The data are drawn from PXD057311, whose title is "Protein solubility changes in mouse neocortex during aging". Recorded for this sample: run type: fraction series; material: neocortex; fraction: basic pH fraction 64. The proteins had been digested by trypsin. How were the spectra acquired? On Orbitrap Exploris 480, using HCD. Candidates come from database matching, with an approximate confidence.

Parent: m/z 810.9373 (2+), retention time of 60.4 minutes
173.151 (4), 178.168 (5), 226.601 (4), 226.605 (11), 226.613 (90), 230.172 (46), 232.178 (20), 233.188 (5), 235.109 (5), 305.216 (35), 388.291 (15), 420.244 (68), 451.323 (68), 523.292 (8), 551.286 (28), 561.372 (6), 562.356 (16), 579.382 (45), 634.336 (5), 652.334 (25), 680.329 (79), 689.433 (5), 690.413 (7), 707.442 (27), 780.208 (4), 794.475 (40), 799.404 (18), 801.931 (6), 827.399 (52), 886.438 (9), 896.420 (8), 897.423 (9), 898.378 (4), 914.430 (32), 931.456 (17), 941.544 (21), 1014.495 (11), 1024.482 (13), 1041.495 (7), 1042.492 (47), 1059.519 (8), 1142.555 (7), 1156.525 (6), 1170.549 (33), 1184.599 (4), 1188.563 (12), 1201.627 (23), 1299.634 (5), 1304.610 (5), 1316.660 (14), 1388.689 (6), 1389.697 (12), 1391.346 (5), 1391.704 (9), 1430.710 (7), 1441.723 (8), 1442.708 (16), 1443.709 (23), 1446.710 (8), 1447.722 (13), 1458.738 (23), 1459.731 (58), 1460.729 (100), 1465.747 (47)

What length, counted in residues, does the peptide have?
Length: 8 residues.

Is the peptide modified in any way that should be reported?
Yes, as follows: a TMTpro tag on the N-terminus and a TMTpro tag on K8.

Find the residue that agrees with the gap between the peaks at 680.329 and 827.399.
Spacing 147.070 -> phenylalanine (F), residue mass 147.068.

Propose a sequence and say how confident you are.
(tmtpro)-DMEFSQQK(tmtpro) (99%)

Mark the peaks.
451.323 = y1 +K(tmtpro) | 579.382 = y2 +Q | 707.442 = y3 +Q | 794.475 = y4 +S | 941.544 = y5 +F | 1201.627 = y7 +ME | 420.244 = b1 +(tmtpro)-D | 551.286 = b2 +M | 680.329 = b3 +E | 827.399 = b4 +F | 914.430 = b5 +S | 1042.492 = b6 +Q | 1170.549 = b7 +Q | 561.372 = y2-H2O | 562.356 = y2-NH3 | 689.433 = y3-H2O | 690.413 = y3-NH3 | 1184.599 = y7-NH3 | 896.420 = b5-H2O | 1024.482 = b6-H2O | 523.292 = a2 | 652.334 = a3 | 799.404 = a4 | 886.438 = a5 | 1014.495 = a6 | 1142.555 = a7 | 801.931 = precursor-H2O²⁺ | 235.109 = internal FS | 305.216 = tag ion